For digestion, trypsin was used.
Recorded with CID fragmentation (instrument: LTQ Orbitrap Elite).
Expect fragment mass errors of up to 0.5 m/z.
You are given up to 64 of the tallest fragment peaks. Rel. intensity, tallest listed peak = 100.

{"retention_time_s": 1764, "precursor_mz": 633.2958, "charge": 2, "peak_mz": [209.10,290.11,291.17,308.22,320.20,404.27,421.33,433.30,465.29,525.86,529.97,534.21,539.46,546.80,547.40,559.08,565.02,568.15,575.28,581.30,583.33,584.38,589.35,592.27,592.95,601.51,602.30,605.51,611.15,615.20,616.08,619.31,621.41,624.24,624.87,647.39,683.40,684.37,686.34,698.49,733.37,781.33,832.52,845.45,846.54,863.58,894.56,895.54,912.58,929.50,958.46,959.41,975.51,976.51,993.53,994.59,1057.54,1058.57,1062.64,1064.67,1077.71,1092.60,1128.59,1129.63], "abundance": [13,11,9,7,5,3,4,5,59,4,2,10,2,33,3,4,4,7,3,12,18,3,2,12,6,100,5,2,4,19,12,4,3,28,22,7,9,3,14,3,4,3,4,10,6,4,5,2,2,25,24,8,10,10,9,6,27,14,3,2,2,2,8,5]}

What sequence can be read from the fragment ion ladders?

Charge 2+ and m/z 633.2958 put the neutral mass of the precursor at 1264.577 Da.

Starting from water plus a proton (19.018), the y series reads from the C-terminus:
y 291.17: +272.15 = a gap (residues unknown)
y 583.33: +292.16 = a gap that fits E + Y (order open)
y 698.49: +115.16 = D
y 845.45: +146.96 = perhaps F, or M(+15.99)
y 958.46: +113.01 = L/I
y 1057.54: +99.08 = V
y 1128.59: +71.05 = A
From the end of the y ladder to the whole peptide (MH+): 136.99 = H

The b series goes from the N-terminus, and its starting value is a proton (1.007):
b2 209.10: +208.09 = a gap that fits A + H (order open)
b3 308.22: +99.12 = V
b4 421.33: +113.11 = L/I
b6 683.40: +262.07 = a gap that fits D + F, or D + M(+15.99), or M + M, or V + Y (order open)
b8 975.51: +292.11 = a gap that fits E + Y (order open)
b9 1062.64: +87.13 = S
Remainder from the last b ion to MH+ minus water: 184.93 = a gap that fits A + N, or G + K/Q (order open)

Sequence with mass gaps: HAVL{146.96}D{292.11}S{184.93}. Any L could be I.

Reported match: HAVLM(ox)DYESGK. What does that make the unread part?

- M(ox): calculated 147.035, observed 146.96
- YE: calculated 292.106, observed 292.11
- GK: calculated 185.116, observed 184.93
Total: 1264.576 Da calculated, 1264.577 Da from the precursor.

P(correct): 99%
Fragment annotation: 209.10 is b2+; 290.11 is b3-H2O+; 291.17 is y3+; 308.22 is b3+; 421.33 is b4+; 583.33 is y5+; 584.38 is y5+ isotope; 624.24 is parent-H2O++; 683.40 is b6+; 684.37 is b6+ isotope; 698.49 is y6+; 845.45 is y7+; 958.46 is y8+; 959.41 is y8+ isotope; 975.51 is b8+; 1057.54 is y9+; 1058.57 is y9+ isotope; 1062.64 is b9+; 1128.59 is y10+; 1129.63 is y10+ isotope